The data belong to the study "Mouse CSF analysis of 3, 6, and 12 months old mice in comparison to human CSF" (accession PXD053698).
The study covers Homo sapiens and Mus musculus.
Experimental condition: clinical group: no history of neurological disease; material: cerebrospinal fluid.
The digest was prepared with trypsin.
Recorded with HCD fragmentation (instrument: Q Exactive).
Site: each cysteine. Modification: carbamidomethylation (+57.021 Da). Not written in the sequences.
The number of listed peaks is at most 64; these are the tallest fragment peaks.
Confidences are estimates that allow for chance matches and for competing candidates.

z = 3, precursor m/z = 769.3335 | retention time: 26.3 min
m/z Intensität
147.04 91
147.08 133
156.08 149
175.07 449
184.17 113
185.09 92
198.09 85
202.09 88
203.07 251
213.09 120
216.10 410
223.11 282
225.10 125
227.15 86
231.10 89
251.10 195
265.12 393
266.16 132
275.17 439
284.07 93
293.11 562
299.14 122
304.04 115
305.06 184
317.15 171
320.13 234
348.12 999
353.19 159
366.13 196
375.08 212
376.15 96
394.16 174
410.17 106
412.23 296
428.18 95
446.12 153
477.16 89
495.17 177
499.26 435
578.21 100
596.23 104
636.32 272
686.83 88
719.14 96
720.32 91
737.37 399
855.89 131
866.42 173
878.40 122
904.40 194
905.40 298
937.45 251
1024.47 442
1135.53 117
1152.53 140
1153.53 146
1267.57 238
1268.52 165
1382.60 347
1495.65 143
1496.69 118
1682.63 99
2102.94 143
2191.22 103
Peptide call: DSYETSQLDDQSAETHSHKQ
How sure: firm
Elemental formula: C93H140N28O41 | Calculated monoisotopic mass: 2304.9731 Da | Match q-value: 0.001 | Protein: Osteopontin (SPP1, P10451) | Protein positions: 223-242 | Species: Homo sapiens | Observed mass: 2304.979 Da | Order taken from the database: D1-S2, S6-Q7
Annotation:
- 147.08: y1
- 175.07: a2
- 198.09: internal-SQ-H2O
- 203.07: b2
- 213.09: internal-ET-H2O
- 216.10: internal-SQ
- 223.11: internal-SY-CO
- 225.10: internal-HS
- 231.10: internal-ET
- 251.10: internal-SY
- 265.12: internal-YE-CO
- 266.16: internal-HK
- 275.17: y2
- 293.11: internal-YE
- 299.14: internal-TSQ-H2O
- 317.15: internal-TSQ
- 348.12: b3-H2O
- 353.19: internal-SHK
- 366.13: b3
- 376.15: internal-YET-H2O
- 394.16: internal-YET
- 412.23: y3
- 477.16: b4-H2O
- 495.17: b4
- 499.26: y4
- 578.21: b5-H2O
- 596.23: b5
- 636.32: y5
- 737.37: y6
- 855.89: y15²⁺
- 866.42: y7
- 937.45: y8
- 1024.47: y9
- 1135.53: y10-NH3
- 1152.53: y10
- 1153.53: y10+i
- 1267.57: y11
- 1382.60: y12
- 1495.65: y13